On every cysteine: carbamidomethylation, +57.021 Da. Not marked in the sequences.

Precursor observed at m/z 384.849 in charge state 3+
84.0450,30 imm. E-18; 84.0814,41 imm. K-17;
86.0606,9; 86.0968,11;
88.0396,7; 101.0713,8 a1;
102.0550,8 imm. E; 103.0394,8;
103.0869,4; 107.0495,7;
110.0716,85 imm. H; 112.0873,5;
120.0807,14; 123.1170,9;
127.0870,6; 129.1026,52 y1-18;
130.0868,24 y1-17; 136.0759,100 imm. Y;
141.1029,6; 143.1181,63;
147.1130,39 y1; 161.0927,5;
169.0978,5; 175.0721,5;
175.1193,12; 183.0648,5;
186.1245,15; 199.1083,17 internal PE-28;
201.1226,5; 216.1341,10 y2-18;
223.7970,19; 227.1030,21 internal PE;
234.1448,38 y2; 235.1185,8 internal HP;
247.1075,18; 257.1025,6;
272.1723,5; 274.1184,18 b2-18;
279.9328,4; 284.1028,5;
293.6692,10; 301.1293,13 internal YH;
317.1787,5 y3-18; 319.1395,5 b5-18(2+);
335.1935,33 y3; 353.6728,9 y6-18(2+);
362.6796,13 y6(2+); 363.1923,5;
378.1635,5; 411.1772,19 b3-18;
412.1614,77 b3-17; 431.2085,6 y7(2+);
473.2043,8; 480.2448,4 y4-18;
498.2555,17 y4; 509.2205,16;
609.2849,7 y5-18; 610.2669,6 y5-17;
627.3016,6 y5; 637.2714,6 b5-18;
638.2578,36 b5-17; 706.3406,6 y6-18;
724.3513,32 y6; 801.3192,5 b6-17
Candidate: QYHPEYTSK
Est. probability: 99%
Molecular formula: C52H73N13O17
Monoisotopic mass: 1151.5247 Da
Bond coverage: 7 of 8
Measured neutral mass: 1151.525 Da
Termini: one end was not made by the enzyme

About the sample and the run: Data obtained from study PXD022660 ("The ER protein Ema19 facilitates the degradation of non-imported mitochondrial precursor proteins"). Organisms in this study: Chlamydomonas reinhardtii and Saccharomyces cerevisiae. Experimental condition: material: cell lysate; medium: full medium with 2% glucose; extract: GFP-Trap co-immunoprecipitation, on-bead tryptic digest. The protease used was trypsin. The instrument was Q Exactive HF. Fragments with a clear isotope pattern were recalculated as singly charged ions.